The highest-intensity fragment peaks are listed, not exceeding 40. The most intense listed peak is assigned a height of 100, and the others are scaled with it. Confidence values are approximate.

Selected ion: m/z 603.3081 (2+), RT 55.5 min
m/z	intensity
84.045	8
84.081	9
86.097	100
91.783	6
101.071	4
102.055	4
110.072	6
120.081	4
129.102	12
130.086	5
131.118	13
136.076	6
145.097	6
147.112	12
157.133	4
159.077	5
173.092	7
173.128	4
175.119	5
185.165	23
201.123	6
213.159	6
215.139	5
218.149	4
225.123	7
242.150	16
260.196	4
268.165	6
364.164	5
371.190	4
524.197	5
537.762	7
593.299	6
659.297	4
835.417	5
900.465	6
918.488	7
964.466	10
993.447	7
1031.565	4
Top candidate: IQELEDM(+15.99)LAK
P(correct): 0.99
Modified residues: oxidation on M7 | Theoretical neutral mass: 1204.6009 Da | Matched intensity: 61% | Bonds covered: 5 of 9 | Protein match: Lamin-B1 (Lmnb1, P14733) | Precursor neutral mass: 1204.602 Da
Assigned peaks:
86.097 → imm. L/I
242.150 → b2
147.112 → y1
129.102 → y1-H2O
964.466 → y8
84.081 → imm. K-NH3
84.045 → imm. E-H2O
225.123 → b2-NH3
537.762 → y9-H2O^2
900.465 → y8-CH4SO
593.299 → y5
201.123 → y2-NH3
835.417 → y7
130.086 → y1-NH3
102.055 → imm. E
101.071 → imm. Q
218.149 → y2
371.190 → b3

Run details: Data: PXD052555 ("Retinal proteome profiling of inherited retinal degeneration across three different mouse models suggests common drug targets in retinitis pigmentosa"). Species sampled: Mus musculus. Sample conditions: material: retina; genotype: wild type; health: healthy; time: postnatal day 38; setting: dark rearing to postnatal day 28, then cyclic light rearing for 9 days; sex: female. Digestion was done with trypsin. Spectra were recorded on Q Exactive using HCD fragmentation.